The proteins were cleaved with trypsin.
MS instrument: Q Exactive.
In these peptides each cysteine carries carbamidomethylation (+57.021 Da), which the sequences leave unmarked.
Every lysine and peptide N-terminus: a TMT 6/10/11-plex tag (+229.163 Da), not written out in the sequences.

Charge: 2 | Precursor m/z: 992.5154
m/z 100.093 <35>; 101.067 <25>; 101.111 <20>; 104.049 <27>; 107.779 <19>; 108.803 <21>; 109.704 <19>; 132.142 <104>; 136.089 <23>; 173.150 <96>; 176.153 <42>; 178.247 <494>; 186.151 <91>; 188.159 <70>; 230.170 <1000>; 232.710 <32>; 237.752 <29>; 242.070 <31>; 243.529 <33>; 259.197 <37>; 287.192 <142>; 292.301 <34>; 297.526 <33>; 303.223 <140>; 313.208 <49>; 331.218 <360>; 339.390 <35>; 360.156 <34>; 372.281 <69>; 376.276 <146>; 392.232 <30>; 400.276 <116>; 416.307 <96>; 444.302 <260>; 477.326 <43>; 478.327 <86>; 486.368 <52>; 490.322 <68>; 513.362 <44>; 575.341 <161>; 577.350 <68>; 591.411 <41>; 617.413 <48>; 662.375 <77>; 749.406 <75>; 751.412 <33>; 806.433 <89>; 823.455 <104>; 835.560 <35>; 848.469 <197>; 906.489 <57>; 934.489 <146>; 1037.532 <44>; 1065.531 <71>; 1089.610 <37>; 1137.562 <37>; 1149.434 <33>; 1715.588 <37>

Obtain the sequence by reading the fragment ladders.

The 2+ precursor at m/z 992.5154 corresponds to a neutral mass of 1983.016 Da.

Reading from the C-terminal end, the y series starts at water plus a proton (19.018):
y1 376.276: +357.258 = K(+229.16)
y2 490.322: +114.046 = N
y3 577.350: +87.028 = S
y5 751.412: +174.062 = tentatively S + S
y6 848.469: +97.057 = P
Step from the last y ion to MH+: 1135.55 = a stretch that the mass alone does not identify

b fragments, read from the N-terminus, starting with one proton (1.007):
b1 331.218: +330.211 = T with the terminal +229.16
b2 444.302: +113.084 = L/I
b3 575.341: +131.039 = M
b4 662.375: +87.034 = S
b5 749.406: +87.031 = S
b6 806.433: +57.027 = G
b7 934.489: +128.056 = Q
b8 1065.531: +131.042 = M

The complement of y 848.469 lies 71.03 from b 1065.531: A

Partial sequence: TLMSSGQMAP<174.062>SNK. Read L as L or I.

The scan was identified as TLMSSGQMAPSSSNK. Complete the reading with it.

- SS: calculated 174.064, observed 174.062
Total: 1983.017 Da calculated, 1983.016 Da from the precursor.

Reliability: 99%
Assigned peaks: 230.170 -> cleaved tag | 303.223 -> a1 | 331.218 -> b1 | 376.276 -> y1 | 416.307 -> a2 | 444.302 -> b2 | 490.322 -> y2 | 575.341 -> b3 | 577.350 -> y3 | 662.375 -> b4 | 749.406 -> b5 | 751.412 -> y5 | 806.433 -> b6 | 848.469 -> y6 | 906.489 -> a7 | 934.489 -> b7 | 1037.532 -> a8 | 1065.531 -> b8